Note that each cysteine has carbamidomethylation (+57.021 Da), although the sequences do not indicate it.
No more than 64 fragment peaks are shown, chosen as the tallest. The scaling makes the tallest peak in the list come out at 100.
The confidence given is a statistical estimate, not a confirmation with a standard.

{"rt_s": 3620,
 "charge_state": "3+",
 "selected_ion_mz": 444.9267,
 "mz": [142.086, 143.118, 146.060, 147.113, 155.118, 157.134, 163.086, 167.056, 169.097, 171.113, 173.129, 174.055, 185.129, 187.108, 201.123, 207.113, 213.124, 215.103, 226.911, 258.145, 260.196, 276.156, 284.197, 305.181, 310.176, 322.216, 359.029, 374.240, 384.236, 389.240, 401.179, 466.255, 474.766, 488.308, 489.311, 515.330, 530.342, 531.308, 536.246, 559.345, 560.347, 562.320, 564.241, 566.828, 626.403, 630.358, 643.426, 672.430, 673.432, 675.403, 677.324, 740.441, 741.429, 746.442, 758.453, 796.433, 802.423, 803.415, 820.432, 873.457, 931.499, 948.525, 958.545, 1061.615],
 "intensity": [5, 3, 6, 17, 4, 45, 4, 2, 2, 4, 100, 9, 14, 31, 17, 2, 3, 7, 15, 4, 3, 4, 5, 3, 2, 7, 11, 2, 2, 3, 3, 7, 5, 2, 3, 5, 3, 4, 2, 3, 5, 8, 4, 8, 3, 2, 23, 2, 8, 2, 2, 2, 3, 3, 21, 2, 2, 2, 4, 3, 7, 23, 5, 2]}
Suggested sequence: TVALW[+3.9949]DLRNLK
Probability: 0.90
Modified residues: oxidation to kynurenine on W5
Formula: C60H101N17O17
Precursor mass error: +1.6 ppm
Cleavages seen: 9 of 10
Residues whose order the peaks leave open: T1-V2
Peak assignments:
143.118  int(VA-CO)
147.113  y1
157.134  int(AL-CO)
171.113  int(VA)
173.129  a2
185.129  int(AL)
201.123  b2
260.196  y2
284.197  int(VAL)
322.216  y5++
374.240  y3
384.236  int(LRN)
466.255  y7-NH3++
474.766  y7++
530.342  y4
531.308  y8++
566.828  y9++
626.403  y5-NH3
643.426  y5
740.441  y6-H2O
741.429  y6-NH3
758.453  y6
931.499  y7-NH3
948.525  y7
1061.615  y8

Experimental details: The sample was digested using trypsin. The peptide ions were fragmented by HCD; the mass spectrometer was Orbitrap Exploris 480.